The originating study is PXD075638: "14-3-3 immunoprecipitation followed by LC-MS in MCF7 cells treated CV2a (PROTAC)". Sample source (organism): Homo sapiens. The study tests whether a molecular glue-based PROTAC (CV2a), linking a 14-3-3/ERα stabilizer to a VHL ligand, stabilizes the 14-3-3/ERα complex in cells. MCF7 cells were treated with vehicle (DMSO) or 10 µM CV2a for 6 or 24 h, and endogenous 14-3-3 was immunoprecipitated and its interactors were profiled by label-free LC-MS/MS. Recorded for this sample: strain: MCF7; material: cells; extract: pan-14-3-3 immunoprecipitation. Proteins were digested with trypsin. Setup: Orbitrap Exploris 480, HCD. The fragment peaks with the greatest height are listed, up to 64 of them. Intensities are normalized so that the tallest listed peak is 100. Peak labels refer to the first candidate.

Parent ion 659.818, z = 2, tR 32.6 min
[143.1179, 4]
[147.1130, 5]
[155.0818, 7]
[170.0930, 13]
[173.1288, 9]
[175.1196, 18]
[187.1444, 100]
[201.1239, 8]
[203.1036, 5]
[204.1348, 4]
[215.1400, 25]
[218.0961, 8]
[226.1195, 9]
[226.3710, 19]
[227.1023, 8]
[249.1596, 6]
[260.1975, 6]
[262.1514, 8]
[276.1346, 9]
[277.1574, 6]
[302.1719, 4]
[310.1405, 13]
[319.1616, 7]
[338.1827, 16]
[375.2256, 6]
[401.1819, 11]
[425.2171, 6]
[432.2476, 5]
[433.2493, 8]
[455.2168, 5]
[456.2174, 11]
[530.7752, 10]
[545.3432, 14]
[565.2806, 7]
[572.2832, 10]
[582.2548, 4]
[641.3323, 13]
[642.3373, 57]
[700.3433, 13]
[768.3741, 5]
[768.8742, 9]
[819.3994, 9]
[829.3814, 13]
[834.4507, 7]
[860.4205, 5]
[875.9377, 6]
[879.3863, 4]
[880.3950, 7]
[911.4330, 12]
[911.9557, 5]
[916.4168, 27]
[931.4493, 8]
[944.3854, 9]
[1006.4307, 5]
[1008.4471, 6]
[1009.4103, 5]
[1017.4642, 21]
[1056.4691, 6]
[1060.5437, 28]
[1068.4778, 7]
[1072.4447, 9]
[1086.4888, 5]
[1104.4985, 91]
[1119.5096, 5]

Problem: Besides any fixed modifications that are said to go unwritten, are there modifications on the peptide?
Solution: No reportable modification.

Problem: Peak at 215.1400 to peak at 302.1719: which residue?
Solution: Delta = 87.0319; match: serine (S) (residue mass 87.0320).

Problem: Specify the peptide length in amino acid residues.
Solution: 11 residues.

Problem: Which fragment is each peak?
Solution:
173.1288: int. LS-CO
175.1196: y1
187.1444: a2
201.1239: int. LS
215.1400: b2
262.1514: y2
276.1346: int. QF
302.1719: b3
425.2171: y3
572.2832: y4
700.3433: y5
829.3814: y6
916.4168: y7
1017.4642: y8
1086.4888: y9-H2O
1104.4985: y9

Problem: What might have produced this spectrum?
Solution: TLSTSEQFYSR 0.99